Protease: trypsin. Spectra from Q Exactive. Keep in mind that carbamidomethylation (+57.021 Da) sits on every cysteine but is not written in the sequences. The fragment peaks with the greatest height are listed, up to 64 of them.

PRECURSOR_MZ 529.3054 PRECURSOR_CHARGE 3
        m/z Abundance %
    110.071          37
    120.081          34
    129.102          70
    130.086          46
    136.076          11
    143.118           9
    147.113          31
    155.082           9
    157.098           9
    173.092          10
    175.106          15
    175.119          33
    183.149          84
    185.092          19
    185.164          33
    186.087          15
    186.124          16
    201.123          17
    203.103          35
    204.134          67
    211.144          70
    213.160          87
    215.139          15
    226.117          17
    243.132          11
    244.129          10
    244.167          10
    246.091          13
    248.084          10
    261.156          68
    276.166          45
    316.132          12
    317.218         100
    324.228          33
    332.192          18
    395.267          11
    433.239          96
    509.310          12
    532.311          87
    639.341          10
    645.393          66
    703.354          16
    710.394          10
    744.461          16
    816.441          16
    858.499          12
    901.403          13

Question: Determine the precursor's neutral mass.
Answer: In daltons, 1584.894, from (m/z − 1.00728) × 3.

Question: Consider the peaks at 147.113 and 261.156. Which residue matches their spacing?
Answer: The two peaks differ by 114.043; this matches asparagine (N), residue mass 114.043.

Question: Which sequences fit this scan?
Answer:
* TTMPILANVLVTANK, probability 99%

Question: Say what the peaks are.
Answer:
- y1-H2O, 129.102
- y1-NH3, 130.086
- y1, 147.113
- a2, 175.106
- b2-H2O, 185.092
- b2, 203.103
- y2-NH3, 244.129
- y2, 261.156
- b3-H2O, 316.132
- internal PIL, 324.228
- y3, 332.192
- internal PILA, 395.267
- y4, 433.239
- internal PILAN, 509.310
- y5, 532.311
- y6, 645.393
- b7-H2O, 710.394
- y7, 744.461
- y8, 858.499

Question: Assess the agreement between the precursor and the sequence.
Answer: The deviation from the calculated m/z of 529.3042 is +2.2 ppm.

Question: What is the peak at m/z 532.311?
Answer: The peak at m/z 532.311 is y5: the last 5 residues (VTANK), charge 1+.

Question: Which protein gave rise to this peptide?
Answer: Beta sliding clamp (dnaN, Q1DFQ6), residues 25 to 39.